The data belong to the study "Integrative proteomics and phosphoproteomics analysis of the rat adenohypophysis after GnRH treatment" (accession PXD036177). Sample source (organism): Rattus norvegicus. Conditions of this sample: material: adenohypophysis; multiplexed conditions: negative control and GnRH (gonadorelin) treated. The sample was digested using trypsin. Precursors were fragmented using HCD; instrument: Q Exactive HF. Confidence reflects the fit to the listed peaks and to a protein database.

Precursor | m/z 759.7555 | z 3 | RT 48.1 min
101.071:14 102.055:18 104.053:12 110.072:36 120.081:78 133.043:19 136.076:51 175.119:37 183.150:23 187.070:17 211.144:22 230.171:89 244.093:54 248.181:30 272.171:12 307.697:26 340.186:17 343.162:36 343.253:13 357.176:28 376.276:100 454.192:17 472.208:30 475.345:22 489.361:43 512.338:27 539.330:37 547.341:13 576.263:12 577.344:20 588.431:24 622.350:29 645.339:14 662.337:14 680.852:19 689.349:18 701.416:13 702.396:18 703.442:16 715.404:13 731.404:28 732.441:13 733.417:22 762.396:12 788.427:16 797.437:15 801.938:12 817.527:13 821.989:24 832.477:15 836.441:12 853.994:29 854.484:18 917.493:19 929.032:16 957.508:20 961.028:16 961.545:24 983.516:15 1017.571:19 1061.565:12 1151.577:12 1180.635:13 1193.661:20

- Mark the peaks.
  y1 = 376.276 | y2 = 489.361 | y3 = 588.431 | y4 = 703.442 | y6 = 961.545 | y8^2+ = 733.417 | y9^2+ = 797.437 | y10^2+ = 853.994 | y12^2+ = 961.028 | y13^2+ = 1017.571 | b2 = 187.070 | b3 = 244.093 | b4 = 357.176 | b5 = 472.208 | y8-64^2+ = 701.416 | y10-64^2+ = 821.989 | b5-18 = 454.192 | a1 = 102.055 | GGLD internal = 343.162 | QM[Oxidation]K[TMT6plex]E internal = 762.396 | Imm-Q = 101.071 | Imm-M = 104.053 | whole tag = 230.171

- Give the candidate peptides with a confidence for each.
  [Acetyl]-SGGLDVLQM[Oxidation]K[TMT6plex]EEDVLK[TMT6plex]
Conf.: confident, 99%

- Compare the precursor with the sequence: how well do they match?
  m/z (calc) = 759.7519; error = +4.7 ppm.